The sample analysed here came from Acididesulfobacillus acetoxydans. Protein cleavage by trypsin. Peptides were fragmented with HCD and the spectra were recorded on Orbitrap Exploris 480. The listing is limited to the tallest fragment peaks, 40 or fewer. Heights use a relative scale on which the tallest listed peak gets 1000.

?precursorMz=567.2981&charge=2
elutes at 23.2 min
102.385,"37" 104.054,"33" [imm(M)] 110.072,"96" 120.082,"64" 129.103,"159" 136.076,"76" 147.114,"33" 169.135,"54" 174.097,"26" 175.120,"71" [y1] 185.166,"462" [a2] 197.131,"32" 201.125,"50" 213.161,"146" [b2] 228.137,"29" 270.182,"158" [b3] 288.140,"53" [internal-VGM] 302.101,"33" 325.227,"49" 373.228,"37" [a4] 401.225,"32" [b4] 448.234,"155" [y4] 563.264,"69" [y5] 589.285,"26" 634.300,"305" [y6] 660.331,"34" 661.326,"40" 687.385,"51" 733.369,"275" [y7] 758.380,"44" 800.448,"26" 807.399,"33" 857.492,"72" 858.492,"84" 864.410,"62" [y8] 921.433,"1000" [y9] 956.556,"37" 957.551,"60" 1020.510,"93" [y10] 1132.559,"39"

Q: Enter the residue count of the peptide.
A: A total of 11 residues.

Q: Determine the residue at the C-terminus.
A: Arginine, written R.

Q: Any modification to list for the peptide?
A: Modifications to report: none.

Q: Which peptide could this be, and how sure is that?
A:
* IVGMVADAMAR (almost certain, 99%)